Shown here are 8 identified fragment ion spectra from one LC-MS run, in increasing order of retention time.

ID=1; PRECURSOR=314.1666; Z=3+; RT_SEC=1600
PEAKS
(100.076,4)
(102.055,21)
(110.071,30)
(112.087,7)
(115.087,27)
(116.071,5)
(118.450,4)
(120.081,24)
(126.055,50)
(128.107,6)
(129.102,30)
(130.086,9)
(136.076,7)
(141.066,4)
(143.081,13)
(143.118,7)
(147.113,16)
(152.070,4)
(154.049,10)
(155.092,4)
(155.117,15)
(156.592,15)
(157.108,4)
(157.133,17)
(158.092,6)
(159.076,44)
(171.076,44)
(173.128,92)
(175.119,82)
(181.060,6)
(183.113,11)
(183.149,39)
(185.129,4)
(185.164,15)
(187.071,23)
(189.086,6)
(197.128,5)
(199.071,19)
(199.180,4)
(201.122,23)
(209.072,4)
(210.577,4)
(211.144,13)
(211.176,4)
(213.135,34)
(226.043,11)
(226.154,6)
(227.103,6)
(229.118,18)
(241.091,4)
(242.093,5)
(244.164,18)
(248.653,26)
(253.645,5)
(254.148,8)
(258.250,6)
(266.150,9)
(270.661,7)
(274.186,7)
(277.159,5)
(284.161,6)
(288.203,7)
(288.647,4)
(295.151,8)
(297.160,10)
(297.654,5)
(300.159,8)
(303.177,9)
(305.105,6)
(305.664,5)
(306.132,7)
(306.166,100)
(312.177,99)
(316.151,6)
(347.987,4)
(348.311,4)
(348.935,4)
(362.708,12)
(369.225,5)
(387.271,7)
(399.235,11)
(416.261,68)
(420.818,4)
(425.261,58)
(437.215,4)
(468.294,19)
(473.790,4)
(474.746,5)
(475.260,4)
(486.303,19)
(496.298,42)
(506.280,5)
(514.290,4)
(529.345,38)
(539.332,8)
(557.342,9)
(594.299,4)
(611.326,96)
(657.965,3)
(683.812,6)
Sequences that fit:
  ESIDAIHR (99%)
Modifications: none | Elemental formula: C39H65N13O14 | Monoisotopic mass: 939.4774 Da | Bond coverage: 6 of 7
Peaks accounted for: y1 +R = 175.119 | y2 +H = 312.177 | y2++ = 156.592 | y3 +I = 425.261 | y3++ = 213.135 | y4 +A = 496.298 | y4++ = 248.653 | y5 +D = 611.326 | y5++ = 306.166 | y6++ +I = 362.708 | y1-H2O = 157.108 | y1-NH3 = 158.092 | y2-NH3 = 295.151 | y5-NH3 = 594.299 | y5-H2O++ = 297.160 | y5-NH3++ = 297.654 | b2-H2O = 199.071 | a1 = 102.055 | a2 = 189.086 | int. AI-CO = 157.133 | int. DA-CO = 159.076 | int. SI-CO = 173.128 | int. SI-H2O = 183.113 | int. AI = 185.129 | int. DA = 187.071 | int. SI = 201.122 | int. ID = 229.118 | int. SID = 316.151 | int. DAIH = 437.215 | Imm-H = 110.071 | Imm-R-NH3 = 112.087

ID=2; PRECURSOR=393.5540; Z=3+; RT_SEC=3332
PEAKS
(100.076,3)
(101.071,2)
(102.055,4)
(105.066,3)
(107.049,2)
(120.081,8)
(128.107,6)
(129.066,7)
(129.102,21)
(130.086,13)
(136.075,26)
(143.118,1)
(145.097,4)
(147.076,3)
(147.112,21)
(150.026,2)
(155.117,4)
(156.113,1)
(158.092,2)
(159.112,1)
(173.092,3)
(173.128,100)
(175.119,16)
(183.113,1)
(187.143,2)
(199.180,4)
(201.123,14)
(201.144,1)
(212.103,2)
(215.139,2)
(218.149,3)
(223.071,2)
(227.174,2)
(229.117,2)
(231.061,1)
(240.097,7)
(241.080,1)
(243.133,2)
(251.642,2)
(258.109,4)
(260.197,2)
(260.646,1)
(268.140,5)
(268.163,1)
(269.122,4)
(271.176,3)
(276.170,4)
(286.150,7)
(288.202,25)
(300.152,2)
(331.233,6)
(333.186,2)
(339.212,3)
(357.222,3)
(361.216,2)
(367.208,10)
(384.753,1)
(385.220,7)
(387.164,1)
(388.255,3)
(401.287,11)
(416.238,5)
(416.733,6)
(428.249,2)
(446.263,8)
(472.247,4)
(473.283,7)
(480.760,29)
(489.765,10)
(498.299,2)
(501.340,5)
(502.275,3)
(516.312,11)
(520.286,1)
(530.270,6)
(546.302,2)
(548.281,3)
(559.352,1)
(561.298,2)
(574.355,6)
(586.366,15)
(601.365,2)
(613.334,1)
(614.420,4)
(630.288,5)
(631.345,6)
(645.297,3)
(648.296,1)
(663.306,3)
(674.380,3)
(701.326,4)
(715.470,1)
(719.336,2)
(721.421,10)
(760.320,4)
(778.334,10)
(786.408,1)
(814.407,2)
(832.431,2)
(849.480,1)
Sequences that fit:
  SIEQFKDALK (99%)
Modifications: none | Elemental formula: C53H87N13O17 | Monoisotopic mass: 1177.6343 Da | Bond coverage: 9 of 9 | Protein: Phosphoglycerate kinase (AXG93_1543s1030, A0A176VXE6)
Peaks accounted for: y1 +K = 147.112 | y2 +L = 260.197 | y3 +A = 331.233 | y4 +D = 446.263 | y5 +K = 574.355 | y6 +F = 721.421 | y6++ = 361.216 | y7 +Q = 849.480 | y8++ +E = 489.765 | y9++ +I = 546.302 | b2 +SI = 201.123 | y1-H2O = 129.102 | y1-NH3 = 130.086 | y4-H2O = 428.249 | y7-H2O++ = 416.238 | y7-NH3++ = 416.733 | y8-H2O++ = 480.760 | b2-H2O = 183.113 | a2 = 173.128 | int. IE-CO = 215.139 | int. EQ-H2O = 240.097 | int. IE = 243.133 | int. EQ = 258.109 | int. FK = 276.170 | Imm-Q = 101.071 | Imm-E = 102.055 | Imm-F = 120.081
Probable co-eluting peptide: ATLLGIAK/2 at m/z 393.76, with b2 = 173.092 | y2 = 218.149 | y4 = 388.255 | y5 = 501.340 | y6 = 614.420 | y7 = 715.470

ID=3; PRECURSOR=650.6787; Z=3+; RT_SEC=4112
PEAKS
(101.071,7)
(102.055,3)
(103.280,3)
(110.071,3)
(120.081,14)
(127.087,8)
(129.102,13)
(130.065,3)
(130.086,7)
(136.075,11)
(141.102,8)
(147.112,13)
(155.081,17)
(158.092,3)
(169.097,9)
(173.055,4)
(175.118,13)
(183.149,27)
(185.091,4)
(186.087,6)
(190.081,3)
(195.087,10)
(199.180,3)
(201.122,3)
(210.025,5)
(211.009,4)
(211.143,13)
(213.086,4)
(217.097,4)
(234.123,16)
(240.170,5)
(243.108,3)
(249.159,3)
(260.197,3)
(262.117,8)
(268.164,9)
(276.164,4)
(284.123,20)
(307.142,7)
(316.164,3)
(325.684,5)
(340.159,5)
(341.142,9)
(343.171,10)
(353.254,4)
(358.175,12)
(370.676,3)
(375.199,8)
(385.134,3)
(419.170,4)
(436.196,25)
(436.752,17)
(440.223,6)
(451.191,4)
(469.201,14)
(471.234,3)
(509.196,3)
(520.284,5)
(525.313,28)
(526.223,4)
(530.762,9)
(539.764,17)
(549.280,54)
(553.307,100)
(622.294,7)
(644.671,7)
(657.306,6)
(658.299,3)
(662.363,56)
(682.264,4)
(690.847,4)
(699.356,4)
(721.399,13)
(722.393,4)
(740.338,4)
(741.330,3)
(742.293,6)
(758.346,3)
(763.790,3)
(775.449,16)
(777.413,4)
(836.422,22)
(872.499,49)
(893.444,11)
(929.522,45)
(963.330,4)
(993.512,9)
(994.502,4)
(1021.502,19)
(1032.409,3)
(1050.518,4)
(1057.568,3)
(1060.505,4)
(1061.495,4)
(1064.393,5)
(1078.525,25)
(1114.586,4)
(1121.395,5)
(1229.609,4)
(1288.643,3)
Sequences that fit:
  RGEPIPADGQGPIIIC(+57.02)TR (99%)
Modifications: carbamidomethylation on C16 | Elemental formula: C83H140N26O26S | Monoisotopic mass: 1949.0153 Da | Bond coverage: 15 of 17
Peaks accounted for: y1 +R = 175.118 | y2 +T = 276.164 | y3 +C(+57.02) = 436.196 | y4 +I = 549.280 | y5 +I = 662.363 | y6 +I = 775.449 | y7 +P = 872.499 | y7++ = 436.752 | y8 +G = 929.522 | y9 +Q = 1057.568 | y13++ = 699.356 | b3 +RGE = 343.171 | b4 +P = 440.223 | b5 +I = 553.307 | b6++ +P = 325.684 | b7 +A = 721.399 | b8 +D = 836.422 | b9 +G = 893.444 | b10 +Q = 1021.502 | b11 +G = 1078.525 | b11++ = 539.764 | y1-NH3 = 158.092 | y3-NH3 = 419.170 | y9-H2O++ = 520.284 | y13-NH3++ = 690.847 | b11-H2O = 1060.505 | b11-NH3 = 1061.495 | b11-H2O++ = 530.762 | a5 = 525.313 | a10 = 993.512 | precursor-H2O+++ = 644.671 | int. GP-CO = 127.087 | int. PA-CO = 141.102 | int. GP = 155.081 | int. PA = 169.097 | int. DG = 173.055 | int. PI-CO = 183.149 | int. GQ = 186.087 | int. PI = 211.143 | int. GQG = 243.108 | int. GPI = 268.164 | int. GEP = 284.123 | int. GQGP = 340.159 | int. PADG = 341.142 | int. PADGQ = 469.201 | int. PADGQG = 526.223 | Imm-Q = 101.071 | Imm-E = 102.055

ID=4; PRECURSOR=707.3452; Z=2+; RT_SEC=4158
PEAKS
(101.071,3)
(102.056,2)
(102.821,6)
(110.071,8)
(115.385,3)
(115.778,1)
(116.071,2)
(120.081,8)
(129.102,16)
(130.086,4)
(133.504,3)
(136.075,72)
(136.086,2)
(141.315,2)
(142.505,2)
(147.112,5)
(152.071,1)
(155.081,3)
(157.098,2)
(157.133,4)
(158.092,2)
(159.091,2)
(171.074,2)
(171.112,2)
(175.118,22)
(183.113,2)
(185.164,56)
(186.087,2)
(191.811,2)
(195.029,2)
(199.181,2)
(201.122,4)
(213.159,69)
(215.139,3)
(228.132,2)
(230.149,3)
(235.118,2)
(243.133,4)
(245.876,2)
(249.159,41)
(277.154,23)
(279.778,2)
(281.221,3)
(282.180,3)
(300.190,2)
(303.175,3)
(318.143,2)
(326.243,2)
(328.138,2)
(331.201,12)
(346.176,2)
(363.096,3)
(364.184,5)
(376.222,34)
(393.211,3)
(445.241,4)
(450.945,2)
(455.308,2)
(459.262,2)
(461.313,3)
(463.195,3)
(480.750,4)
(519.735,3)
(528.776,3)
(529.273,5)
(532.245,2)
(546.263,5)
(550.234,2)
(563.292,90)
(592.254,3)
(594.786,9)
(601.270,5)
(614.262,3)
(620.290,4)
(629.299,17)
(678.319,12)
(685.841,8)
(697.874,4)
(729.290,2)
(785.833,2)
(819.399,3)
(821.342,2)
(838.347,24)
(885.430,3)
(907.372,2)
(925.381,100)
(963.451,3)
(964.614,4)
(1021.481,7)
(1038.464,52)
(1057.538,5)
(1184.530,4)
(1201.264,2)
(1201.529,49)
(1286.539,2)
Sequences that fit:
  VLYLSC(+57.02)DPYQR (99%)
Modifications: carbamidomethylation on C6 | Elemental formula: C63H96N16O19S | Monoisotopic mass: 1412.6758 Da | Bond coverage: 8 of 10
Peaks accounted for: y1 +R = 175.118 | y2 +Q = 303.175 | y4 +PY = 563.292 | y5 +D = 678.319 | y6 +C(+57.02) = 838.347 | y7 +S = 925.381 | y7++ = 463.195 | y8 +L = 1038.464 | y8++ = 519.735 | y9 +Y = 1201.529 | y9++ = 601.270 | b2 +VL = 213.159 | b3 +Y = 376.222 | y1-NH3 = 158.092 | y4-NH3 = 546.263 | y7-H2O = 907.372 | a2 = 185.164 | int. LS-H2O = 183.113 | int. LS = 201.122 | int. LY-CO = 249.159 | int. LY = 277.154 | int. YLS-H2O = 346.176 | int. SC(+57.02)D = 363.096 | int. YLS = 364.184 | Imm-Q = 101.071 | Imm-Y = 136.075

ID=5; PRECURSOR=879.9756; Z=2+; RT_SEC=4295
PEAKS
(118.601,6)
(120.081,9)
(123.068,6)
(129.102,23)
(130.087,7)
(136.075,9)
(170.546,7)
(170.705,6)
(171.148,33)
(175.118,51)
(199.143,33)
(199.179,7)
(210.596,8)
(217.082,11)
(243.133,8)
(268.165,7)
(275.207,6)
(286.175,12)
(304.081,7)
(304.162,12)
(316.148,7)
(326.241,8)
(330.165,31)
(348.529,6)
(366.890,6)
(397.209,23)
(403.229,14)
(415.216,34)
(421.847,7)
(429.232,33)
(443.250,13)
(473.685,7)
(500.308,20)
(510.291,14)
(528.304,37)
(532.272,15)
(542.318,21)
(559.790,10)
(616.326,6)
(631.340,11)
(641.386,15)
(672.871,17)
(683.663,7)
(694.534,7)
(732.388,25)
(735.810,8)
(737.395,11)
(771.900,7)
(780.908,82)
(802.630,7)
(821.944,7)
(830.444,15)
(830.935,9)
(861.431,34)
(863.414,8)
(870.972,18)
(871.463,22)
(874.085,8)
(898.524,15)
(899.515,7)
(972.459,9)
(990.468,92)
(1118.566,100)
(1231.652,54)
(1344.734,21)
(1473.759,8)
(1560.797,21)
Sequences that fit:
  VVSELLKEETVEVER (99%)
Modifications: none | Elemental formula: C76H131N19O28 | Monoisotopic mass: 1757.9411 Da | Bond coverage: 14 of 14 | Protein: Uncharacterized protein (AXG93_815s1620, A0A176W0C1)
Peaks accounted for: y1 +R = 175.118 | y2 +E = 304.162 | y3 +V = 403.229 | y4 +E = 532.272 | y5 +V = 631.340 | y6 +T = 732.388 | y7 +E = 861.431 | y8 +E = 990.468 | y9 +K = 1118.566 | y9++ = 559.790 | y10 +L = 1231.652 | y10++ = 616.326 | y11 +L = 1344.734 | y11++ = 672.871 | y12++ +E = 737.395 | y13 +S = 1560.797 | y13++ = 780.908 | y14++ +V = 830.444 | b2 +VV = 199.143 | b3 +S = 286.175 | b4 +E = 415.216 | b5 +L = 528.304 | b6 +L = 641.386 | b8 +KE = 898.524 | y8-H2O = 972.459 | y13-H2O++ = 771.900 | b3-H2O = 268.165 | b4-H2O = 397.209 | b5-H2O = 510.291 | a2 = 171.148 | a5 = 500.308 | precursor-H2O++ = 870.972 | precursor-NH3++ = 871.463 | int. SE = 217.082 | int. EL = 243.133 | int. VSE = 316.148 | int. SEL = 330.165 | int. VSEL = 429.232 | int. SELL = 443.250

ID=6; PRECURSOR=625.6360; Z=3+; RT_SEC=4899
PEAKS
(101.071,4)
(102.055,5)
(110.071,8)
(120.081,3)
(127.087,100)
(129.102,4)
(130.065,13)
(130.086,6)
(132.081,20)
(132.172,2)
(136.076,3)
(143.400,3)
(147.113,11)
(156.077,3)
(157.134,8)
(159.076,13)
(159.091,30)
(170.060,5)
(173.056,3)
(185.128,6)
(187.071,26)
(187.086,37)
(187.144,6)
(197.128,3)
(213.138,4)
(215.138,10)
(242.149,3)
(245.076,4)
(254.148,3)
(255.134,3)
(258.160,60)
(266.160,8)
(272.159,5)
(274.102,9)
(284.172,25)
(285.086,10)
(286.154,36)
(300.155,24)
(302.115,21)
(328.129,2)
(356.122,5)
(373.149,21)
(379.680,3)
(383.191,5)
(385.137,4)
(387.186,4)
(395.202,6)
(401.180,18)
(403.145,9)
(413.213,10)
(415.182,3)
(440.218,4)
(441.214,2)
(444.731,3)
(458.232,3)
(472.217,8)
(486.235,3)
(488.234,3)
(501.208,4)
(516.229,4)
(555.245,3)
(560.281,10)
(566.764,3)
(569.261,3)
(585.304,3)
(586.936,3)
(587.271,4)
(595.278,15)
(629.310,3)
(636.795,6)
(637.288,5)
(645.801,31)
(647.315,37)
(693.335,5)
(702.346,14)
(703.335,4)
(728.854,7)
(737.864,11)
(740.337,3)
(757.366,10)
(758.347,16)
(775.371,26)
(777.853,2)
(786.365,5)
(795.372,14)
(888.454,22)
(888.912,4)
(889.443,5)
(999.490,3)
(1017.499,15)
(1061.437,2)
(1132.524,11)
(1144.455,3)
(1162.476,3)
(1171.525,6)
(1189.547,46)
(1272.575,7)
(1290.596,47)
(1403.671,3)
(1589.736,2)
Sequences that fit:
  VWDALTGDELQSFEHK (99%)
Modifications: none | Elemental formula: C84H123N21O28 | Monoisotopic mass: 1873.8846 Da | Bond coverage: 14 of 15 | Protein: Serine-threonine kinase receptor-associated protein (AXG93_868s1270, A0A176VK06)
Peaks accounted for: y1 +K = 147.113 | y2 +H = 284.172 | y3 +E = 413.213 | y4 +F = 560.281 | y5 +S = 647.315 | y6 +Q = 775.371 | y7 +L = 888.454 | y7++ = 444.731 | y8 +E = 1017.499 | y9 +D = 1132.524 | y9++ = 566.764 | y10 +G = 1189.547 | y10++ = 595.278 | y11 +T = 1290.596 | y11++ = 645.801 | y12 +L = 1403.671 | y12++ = 702.346 | y13++ +A = 737.864 | y14 +D = 1589.736 | y14++ = 795.372 | b2 +VW = 286.154 | b3 +D = 401.180 | b4 +A = 472.217 | b5 +L = 585.304 | y1-H2O = 129.102 | y1-NH3 = 130.086 | y2-H2O = 266.160 | y3-H2O = 395.202 | y5-H2O = 629.310 | y6-H2O = 757.366 | y6-NH3 = 758.347 | y6-NH3++ = 379.680 | y8-H2O = 999.490 | y10-H2O = 1171.525 | y11-H2O = 1272.575 | y11-H2O++ = 636.795 | y11-NH3++ = 637.288 | y12-H2O++ = 693.335 | y13-H2O++ = 728.854 | y14-H2O++ = 786.365 | a2 = 258.160 | int. AL-CO = 157.134 | int. TG = 159.076 | int. GD = 173.056 | int. AL = 185.128 | int. DA = 187.071 | int. LT-CO = 187.144 | int. LT-H2O = 197.128 | int. LT = 215.138 | int. LQ = 242.149 | int. DE = 245.076 | int. LTG-H2O = 254.148 | int. LTG = 272.159 | int. TGD = 274.102 | int. DAL = 300.155 | int. WD = 302.115 | int. WDA = 373.149 | int. LTGD = 387.186 | int. TGDE = 403.145 | int. GDEL = 415.182 | int. WDAL = 486.235 | int. SFEH = 501.208 | Imm-Q = 101.071 | Imm-E = 102.055 | Imm-H = 110.071 | Imm-F = 120.081 | Imm-W = 159.091

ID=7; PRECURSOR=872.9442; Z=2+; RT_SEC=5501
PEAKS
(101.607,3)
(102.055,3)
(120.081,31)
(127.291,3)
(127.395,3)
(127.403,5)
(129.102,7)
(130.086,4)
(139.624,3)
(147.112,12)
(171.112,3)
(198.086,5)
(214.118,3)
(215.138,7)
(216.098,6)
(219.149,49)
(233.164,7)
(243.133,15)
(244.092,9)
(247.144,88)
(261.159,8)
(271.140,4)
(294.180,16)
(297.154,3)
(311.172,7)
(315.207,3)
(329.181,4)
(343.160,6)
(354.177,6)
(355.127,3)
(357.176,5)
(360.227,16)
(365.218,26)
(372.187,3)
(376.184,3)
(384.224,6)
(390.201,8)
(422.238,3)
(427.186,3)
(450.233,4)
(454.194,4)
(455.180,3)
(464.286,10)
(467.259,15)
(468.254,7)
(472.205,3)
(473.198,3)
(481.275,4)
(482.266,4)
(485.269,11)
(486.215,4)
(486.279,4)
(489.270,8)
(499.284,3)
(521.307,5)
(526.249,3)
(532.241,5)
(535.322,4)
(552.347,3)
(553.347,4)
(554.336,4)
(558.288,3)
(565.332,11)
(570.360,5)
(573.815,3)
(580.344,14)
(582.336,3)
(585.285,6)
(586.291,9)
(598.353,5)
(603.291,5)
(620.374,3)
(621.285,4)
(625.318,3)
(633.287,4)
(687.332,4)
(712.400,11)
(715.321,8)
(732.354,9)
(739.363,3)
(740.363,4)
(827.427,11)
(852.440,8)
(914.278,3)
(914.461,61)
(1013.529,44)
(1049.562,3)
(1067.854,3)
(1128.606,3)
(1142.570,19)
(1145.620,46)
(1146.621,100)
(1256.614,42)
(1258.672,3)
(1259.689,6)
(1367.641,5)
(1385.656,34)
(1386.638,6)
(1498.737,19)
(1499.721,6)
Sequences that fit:
  VFLENEVSDFTVAFK (99%)
Modifications: none | Elemental formula: C82H121N17O25 | Monoisotopic mass: 1743.8720 Da | Bond coverage: 13 of 14
Peaks accounted for: y1 +K = 147.112 | y2 +F = 294.180 | y3 +A = 365.218 | y4 +V = 464.286 | y5 +T = 565.332 | y6 +F = 712.400 | y7 +D = 827.427 | y8 +S = 914.461 | y9 +V = 1013.529 | y10 +E = 1142.570 | y11 +N = 1256.614 | y12 +E = 1385.656 | y13 +L = 1498.737 | b2 +VF = 247.144 | b3 +L = 360.227 | b4 +E = 489.270 | b6 +NE = 732.354 | y1-H2O = 129.102 | y1-NH3 = 130.086 | y12-H2O = 1367.641 | b5-NH3 = 586.291 | b6-NH3 = 715.321 | a2 = 219.149 | int. LE-CO = 215.138 | int. EN-CO = 216.098 | int. FL-CO = 233.164 | int. LE = 243.133 | int. EN = 244.092 | int. FL = 261.159 | int. NEV = 343.160 | int. LEN = 357.176 | int. FLE = 390.201 | int. ENEV = 472.205 | int. LENE = 486.215 | Imm-E = 102.055 | Imm-F = 120.081
Probable co-eluting peptide: LGVNTIPGIEEVNIFK/2 at m/z 871.99, with b2 = 171.112 | b4 = 384.224 | b5 = 485.269 | y4 = 521.307 | b6 = 598.353 | y5 = 620.374 | y10 = 1145.620

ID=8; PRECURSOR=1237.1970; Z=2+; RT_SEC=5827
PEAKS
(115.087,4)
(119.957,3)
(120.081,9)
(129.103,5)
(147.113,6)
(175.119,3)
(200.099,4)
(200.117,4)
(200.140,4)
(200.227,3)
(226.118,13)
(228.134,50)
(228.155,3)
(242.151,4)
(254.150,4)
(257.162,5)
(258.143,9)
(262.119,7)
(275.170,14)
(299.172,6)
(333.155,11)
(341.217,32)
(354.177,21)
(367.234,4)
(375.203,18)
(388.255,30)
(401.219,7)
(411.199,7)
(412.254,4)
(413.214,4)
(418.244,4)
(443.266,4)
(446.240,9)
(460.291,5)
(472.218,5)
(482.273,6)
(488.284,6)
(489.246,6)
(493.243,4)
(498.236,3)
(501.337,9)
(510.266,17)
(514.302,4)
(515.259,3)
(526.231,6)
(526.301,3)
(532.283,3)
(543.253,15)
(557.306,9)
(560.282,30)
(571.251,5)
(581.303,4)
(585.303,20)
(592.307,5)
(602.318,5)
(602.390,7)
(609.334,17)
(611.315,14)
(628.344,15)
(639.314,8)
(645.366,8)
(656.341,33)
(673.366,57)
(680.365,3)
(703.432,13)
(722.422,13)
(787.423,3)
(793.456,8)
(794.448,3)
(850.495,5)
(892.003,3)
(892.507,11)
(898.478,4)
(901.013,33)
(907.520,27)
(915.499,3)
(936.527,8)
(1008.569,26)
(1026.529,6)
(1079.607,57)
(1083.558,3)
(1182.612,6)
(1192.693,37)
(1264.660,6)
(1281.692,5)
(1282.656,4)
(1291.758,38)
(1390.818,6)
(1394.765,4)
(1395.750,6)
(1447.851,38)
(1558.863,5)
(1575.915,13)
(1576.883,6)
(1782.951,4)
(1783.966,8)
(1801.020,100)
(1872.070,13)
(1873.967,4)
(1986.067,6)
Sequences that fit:
  INIFNAPQQGVVIATGFTTIIQK (99%)
Modifications: none | Elemental formula: C114H185N29O32 | Monoisotopic mass: 2472.3740 Da | Bond coverage: 20 of 22 | Protein: Uncharacterized protein (MARPO_0112s0050, A0A2R6WC40)
Peaks accounted for: y1 +K = 147.113 | y2 +Q = 275.170 | y3 +I = 388.255 | y4 +I = 501.337 | y5 +T = 602.390 | y6 +T = 703.432 | y7 +F = 850.495 | y8 +G = 907.520 | y9 +T = 1008.569 | y10 +A = 1079.607 | y11 +I = 1192.693 | y12 +V = 1291.758 | y13 +V = 1390.818 | y14 +G = 1447.851 | y15 +Q = 1575.915 | y17 +PQ = 1801.020 | y17++ = 901.013 | y18 +A = 1872.070 | y18++ = 936.527 | y19 +N = 1986.067 | b2 +IN = 228.134 | b3 +I = 341.217 | b4 +F = 488.284 | b5 +N = 602.318 | b6 +A = 673.366 | b8 +PQ = 898.478 | b9 +Q = 1026.529 | b10 +G = 1083.558 | b11 +V = 1182.612 | b12 +V = 1281.692 | b13 +I = 1394.765 | y1-H2O = 129.103 | y2-H2O = 257.162 | y2-NH3 = 258.143 | y15-NH3 = 1558.863 | y17-NH3 = 1783.966 | y17-H2O++ = 892.003 | y17-NH3++ = 892.507 | b5-NH3 = 585.303 | b6-NH3 = 656.341 | b12-NH3 = 1264.660 | a2 = 200.140 | a4 = 460.291 | a6 = 645.366 | int. PQ = 226.118 | int. IQ = 242.151 | int. FN = 262.119 | int. FNA = 333.155 | int. PQQ = 354.177 | int. NIF = 375.203 | int. NAPQ = 411.199 | int. QQGV = 413.214 | int. IFNA = 446.240 | int. NIFN = 489.246 | int. PQQGV = 510.266 | int. PQQGVV = 609.334 | Imm-F = 120.081

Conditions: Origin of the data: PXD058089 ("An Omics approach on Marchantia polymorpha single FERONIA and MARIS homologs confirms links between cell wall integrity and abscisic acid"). The origin of the sample is Marchantia polymorpha. Protein digestion was performed with trypsin. Spectra from Q Exactive Plus, fragmentation method HCD.